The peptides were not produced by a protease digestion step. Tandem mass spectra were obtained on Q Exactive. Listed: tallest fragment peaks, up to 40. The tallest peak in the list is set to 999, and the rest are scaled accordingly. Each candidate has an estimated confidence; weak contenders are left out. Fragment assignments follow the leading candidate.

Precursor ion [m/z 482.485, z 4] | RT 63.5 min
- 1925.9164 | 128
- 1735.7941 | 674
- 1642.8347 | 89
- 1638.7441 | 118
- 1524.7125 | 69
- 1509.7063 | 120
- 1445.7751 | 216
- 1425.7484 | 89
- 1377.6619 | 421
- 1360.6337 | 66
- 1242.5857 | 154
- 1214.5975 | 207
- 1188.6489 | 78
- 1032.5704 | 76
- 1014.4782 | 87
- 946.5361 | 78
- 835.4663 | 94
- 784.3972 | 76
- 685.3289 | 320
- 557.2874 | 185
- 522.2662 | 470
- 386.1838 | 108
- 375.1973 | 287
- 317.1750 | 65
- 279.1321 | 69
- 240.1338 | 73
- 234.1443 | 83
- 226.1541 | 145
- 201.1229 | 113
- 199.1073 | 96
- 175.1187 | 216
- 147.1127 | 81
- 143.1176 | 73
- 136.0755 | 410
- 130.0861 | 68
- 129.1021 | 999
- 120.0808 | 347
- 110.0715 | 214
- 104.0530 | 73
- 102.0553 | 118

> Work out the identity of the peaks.
522.2662 (y(4)); 136.0755 (Imm-Y); 120.0808 (Imm-F); 685.3289 (y(5)); 375.1973 (y(3)); 175.1187 (y(1)); 1214.5975 (a(10)); 1242.5857 (b(10)); 226.1541 (b(2)); 102.0553 (Imm-E); 386.1838 (b(3)); 1014.4782 (b(8)); 784.3972 (y(6)); 1524.7125 (y(12)-NH3)

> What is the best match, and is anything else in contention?
PKC(cam)PKC(cam)DKEVYFAER (confidence 99%)

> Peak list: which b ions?
b2, b3, b8 and b10.

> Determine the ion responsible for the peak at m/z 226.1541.
The identity of the m/z 226.1541 peak is b(2): the first 2 residues (PK), charge 1+.

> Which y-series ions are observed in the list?
y1, y3, y4, y5 and y6.

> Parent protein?
Cysteine-rich protein 1 (Crip1, P63254), residues 2 to 16.